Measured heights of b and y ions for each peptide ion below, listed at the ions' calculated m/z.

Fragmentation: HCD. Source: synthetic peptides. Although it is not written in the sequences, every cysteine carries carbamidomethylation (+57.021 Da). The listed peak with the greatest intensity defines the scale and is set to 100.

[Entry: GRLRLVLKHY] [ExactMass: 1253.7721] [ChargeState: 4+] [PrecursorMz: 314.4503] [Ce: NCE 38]
#mz	relative abundance	ion
182.081	6.3	y1
214.130	12.2	b2
242.161	100.0	b4^2
270.189	3.3	b7^3
298.703	15.2	b5^2
319.140	27.7	y2
327.214	5.2	b3
348.237	6.4	b6^2
404.779	1.0	b7^2
447.235	2.0	y3
468.827	2.0	b8^2
483.315	3.2	b4
537.356	0.9	b9^2
596.399	1.5	b5
808.552	1.0	b7
END

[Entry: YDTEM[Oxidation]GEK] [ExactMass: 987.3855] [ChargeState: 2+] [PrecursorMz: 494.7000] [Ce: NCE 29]
#mz	relative abundance	ion
147.113	9.6	y1
279.098	44.4	b2
333.177	13.0	y3
355.655	2.9	y6^2
480.212	19.6	y4
609.255	17.6	y5
710.303	100.0	y6
825.329	92.5	y7
END

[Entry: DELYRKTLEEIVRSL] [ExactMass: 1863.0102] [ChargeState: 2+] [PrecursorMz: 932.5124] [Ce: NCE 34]
#mz	relative abundance	ion
132.102	23.0	y1
245.077	100.0	b2
358.161	57.9	b3
375.235	31.1	y3
474.303	29.6	y4
587.388	45.2	y5
677.325	15.8	b5
716.430	37.7	y6
745.398	19.9	b12^2
810.478	30.1	y13^2
845.473	24.5	y7
874.999	25.7	y14^2
958.557	14.6	y8
1059.604	28.0	y9
1148.595	18.4	b9
1187.699	34.3	y10
1277.637	20.2	b10
END

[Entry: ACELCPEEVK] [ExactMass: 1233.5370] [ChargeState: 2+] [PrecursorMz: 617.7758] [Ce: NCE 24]
#mz	relative abundance	ion
147.113	8.8	y1
232.075	71.2	b2
246.181	10.3	y2
361.118	49.9	b3
375.224	4.8	y3
381.179	1.0	y6^2
474.202	22.5	b4
502.242	1.7	y8^2
504.266	2.0	y4
582.257	30.1	y9^2
601.319	67.1	y5
634.232	15.4	b5
731.285	0.3	b6
761.350	73.2	y6
860.328	1.4	b7
874.434	59.8	y7
989.370	4.1	b8
1003.477	100.0	y8
1088.439	4.5	b9
1163.507	0.4	y9
END

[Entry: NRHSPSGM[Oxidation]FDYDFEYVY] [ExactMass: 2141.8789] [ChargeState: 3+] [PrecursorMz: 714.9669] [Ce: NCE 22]
#mz	relative abundance	ion
182.081	31.2	y1
248.125	0.6	b4^2
271.151	0.6	b2
281.150	15.5	y2
444.213	1.6	y3
495.242	0.7	b4
654.775	1.8	b11^2
712.288	11.0	b12^2
785.823	11.2	b13^2
850.344	95.9	b14^2
931.876	100.0	b15^2
981.410	36.1	b16^2
1145.479	0.6	b10
END

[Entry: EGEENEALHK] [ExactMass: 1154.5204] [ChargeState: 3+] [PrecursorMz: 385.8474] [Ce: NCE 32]
#mz	relative abundance	ion
147.113	41.3	y1
187.071	67.5	b2
284.172	100.0	y2
316.114	28.5	b3
356.193	4.4	y6^2
397.256	54.5	y3
445.157	13.9	b4
468.293	78.3	y4
559.199	6.7	b5
597.336	27.8	y5
711.378	15.5	y6
END

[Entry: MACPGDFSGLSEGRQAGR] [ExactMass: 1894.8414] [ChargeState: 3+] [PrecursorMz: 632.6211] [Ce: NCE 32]
#mz	relative abundance	ion
175.119	5.4	y1
203.085	5.5	b2
303.178	1.0	y3
322.683	1.8	y6^2
363.116	12.6	b3
387.204	1.5	y7^2
430.720	1.0	y8^2
431.236	2.1	y4
515.773	3.1	y10^2
559.289	10.2	y11^2
632.823	44.5	y12^2
644.359	1.8	y6
690.337	7.4	y13^2
718.847	16.5	y14^2
767.374	100.0	y15^2
773.401	2.1	y7
847.389	12.1	y16^2
882.908	6.2	y17^2
END

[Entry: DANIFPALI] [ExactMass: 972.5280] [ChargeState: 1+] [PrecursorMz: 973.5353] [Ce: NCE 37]
#mz	relative abundance	ion
132.102	2.1	y1
187.071	33.7	b2
245.186	19.5	y2
301.114	100.0	b3
316.223	2.9	y3
413.276	12.5	y4
414.198	13.9	b4
560.344	3.3	y5
561.267	1.5	b5
END

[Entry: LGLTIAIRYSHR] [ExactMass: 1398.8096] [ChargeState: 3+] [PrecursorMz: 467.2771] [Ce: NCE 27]
#mz	relative abundance	ion
171.113	6.3	b2
175.119	5.6	y1
284.197	2.3	b3
359.691	0.4	y5^2
385.245	2.9	b4
416.233	1.7	y6^2
451.751	7.4	y7^2
508.293	16.6	y8^2
558.817	49.2	y9^2
615.359	33.3	y10^2
643.870	100.0	y11^2
END

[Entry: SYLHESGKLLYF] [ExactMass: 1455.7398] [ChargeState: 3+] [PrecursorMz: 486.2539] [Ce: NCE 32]
#mz	relative abundance	ion
166.086	100.0	y1
251.103	21.0	b2
329.150	23.5	y2
442.234	8.5	y3
501.246	5.9	b4
508.264	8.8	b9^2
547.287	16.2	y9^2
564.806	5.9	b10^2
630.288	15.5	b5
827.466	6.4	y7
902.437	9.3	b8
956.509	10.0	y8
1015.521	5.1	b9
END